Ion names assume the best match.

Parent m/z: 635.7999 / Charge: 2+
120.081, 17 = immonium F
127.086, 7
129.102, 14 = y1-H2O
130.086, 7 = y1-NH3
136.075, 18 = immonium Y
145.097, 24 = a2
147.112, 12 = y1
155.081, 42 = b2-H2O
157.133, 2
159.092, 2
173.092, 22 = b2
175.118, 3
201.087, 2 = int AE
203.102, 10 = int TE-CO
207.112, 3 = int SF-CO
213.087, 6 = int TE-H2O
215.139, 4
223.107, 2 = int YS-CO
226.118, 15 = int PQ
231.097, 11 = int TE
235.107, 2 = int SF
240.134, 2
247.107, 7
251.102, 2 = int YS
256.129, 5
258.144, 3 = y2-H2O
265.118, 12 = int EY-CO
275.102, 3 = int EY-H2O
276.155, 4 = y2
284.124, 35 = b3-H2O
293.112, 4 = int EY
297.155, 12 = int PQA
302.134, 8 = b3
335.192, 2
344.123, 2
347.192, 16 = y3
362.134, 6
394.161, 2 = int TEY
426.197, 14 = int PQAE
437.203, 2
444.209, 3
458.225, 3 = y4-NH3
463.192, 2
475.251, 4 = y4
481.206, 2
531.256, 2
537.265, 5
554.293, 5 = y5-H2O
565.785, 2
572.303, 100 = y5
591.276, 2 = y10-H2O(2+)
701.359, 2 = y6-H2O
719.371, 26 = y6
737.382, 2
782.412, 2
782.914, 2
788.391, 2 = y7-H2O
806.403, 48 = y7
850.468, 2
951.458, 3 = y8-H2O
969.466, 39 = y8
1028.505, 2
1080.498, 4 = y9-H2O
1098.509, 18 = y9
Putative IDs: {"ATEYSFPQAEK": "very strong, 99%"}
PTMs: none
Monoisotopic mass: 1269.5877 Da
Explained intensity: 89%
Cleavages seen: 9 of 10
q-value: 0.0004

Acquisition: Organism(s): Marchantia polymorpha. Proteolysis: trypsin. Recorded with HCD fragmentation (instrument: Orbitrap Exploris 480).